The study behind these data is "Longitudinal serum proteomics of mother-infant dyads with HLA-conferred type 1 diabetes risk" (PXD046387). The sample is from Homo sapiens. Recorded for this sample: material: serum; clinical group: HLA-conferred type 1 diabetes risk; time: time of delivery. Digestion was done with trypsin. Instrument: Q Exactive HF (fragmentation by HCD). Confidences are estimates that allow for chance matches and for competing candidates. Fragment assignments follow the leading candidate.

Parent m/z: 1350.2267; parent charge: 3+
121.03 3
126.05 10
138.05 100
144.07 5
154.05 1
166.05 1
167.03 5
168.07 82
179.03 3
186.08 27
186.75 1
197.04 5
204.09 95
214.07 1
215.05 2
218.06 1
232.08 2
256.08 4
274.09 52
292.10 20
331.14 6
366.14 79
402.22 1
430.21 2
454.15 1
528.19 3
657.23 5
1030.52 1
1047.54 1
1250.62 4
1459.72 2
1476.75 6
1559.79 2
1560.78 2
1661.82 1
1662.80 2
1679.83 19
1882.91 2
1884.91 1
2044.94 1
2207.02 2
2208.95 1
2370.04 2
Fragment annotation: 1047.54 y9; 218.06 b2 +C(+57.02)G; 331.14 b3 +L; 430.21 b4 +V; 1030.52 y9-NH3; 402.22 a4; 138.05 HexNAc fragment oxonium; 144.07 HexNAc fragment oxonium; 168.07 HexNAc-2H2O oxonium; 186.08 HexNAc-H2O oxonium; 204.09 HexNAc oxonium; 274.09 NeuAc-H2O oxonium; 292.10 NeuAc oxonium; 366.14 HexHexNAc oxonium; 528.19 Hex2HexNAc oxonium; 657.23 HexHexNAcNeuAc oxonium; 1476.75 Y0; 1679.83 Y1; 1882.91 Y2; 2044.94 Y3; 2207.02 Y4
Assignment: C(+57.02)GLVPVLAENYN(+2569.90)K with an M+2 precursor, 90%
Modified residues: carbamidomethylation on C1 and an N-glycan of composition HexNAc5Hex6NeuAc2 on N12
Monoisotopic mass: 4045.6489 Da
Cleavages seen: 3 of 12
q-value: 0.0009
Species: Homo sapiens
Neutral mass: 4047.658 Da (M+2 peak)